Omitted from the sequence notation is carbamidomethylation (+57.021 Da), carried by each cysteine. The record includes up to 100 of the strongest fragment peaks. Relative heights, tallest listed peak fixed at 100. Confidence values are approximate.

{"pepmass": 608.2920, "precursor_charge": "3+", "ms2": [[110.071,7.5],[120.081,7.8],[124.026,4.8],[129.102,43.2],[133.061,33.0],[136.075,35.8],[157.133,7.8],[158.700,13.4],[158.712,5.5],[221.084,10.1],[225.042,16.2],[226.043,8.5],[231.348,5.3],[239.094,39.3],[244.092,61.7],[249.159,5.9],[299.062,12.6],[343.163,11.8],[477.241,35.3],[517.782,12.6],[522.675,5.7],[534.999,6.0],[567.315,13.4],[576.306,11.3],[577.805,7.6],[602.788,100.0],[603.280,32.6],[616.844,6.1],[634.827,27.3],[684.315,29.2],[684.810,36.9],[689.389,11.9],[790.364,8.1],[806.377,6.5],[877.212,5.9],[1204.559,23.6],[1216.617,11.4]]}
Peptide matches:
- DQVIYPDSVEDMQRK (probable, 90%)
Modified residues: none; Theoretical neutral mass: 1821.8567 Da; Precursor mass error: -1.4 ppm; Intensity explained: 43%; Bonds covered: 5 of 14; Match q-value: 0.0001; Protein's organism: Homo sapiens; Precursor neutral mass: 1821.854 Da; Stretches of unproven order: D1-Q2, P6-V9, E10-K15
Ion assignments: y6 (806.377), y10 (1204.559), y10^2+ (602.788), y11^2+ +Y (684.315), b2 +DQ (244.092), b3 +V (343.163), y1-H2O (129.102), imm Y (136.075)

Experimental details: The sample was obtained from Homo sapiens. The study identifies interaction partners of the ER protein PDZD8 and of Protrudin (ZFYVE27) to characterise an ER–late endosome membrane contact site. Endogenous proteins were immunoprecipitated from crosslinked HCT116 cells with anti-PDZD8 or anti-Protrudin antibodies, or without antibody as control, in three biological replicates each, and analysed by label-free mass spectrometry. Sample conditions: strain: HCT116; material: cells; treatment: DSP crosslinking; extract: immunoprecipitation, on-bead tryptic digest. Digestion was done with trypsin. Instrument: Q Exactive Plus. Processing: isotope clusters collapsed and converted to charge 1; other peaks left as measured.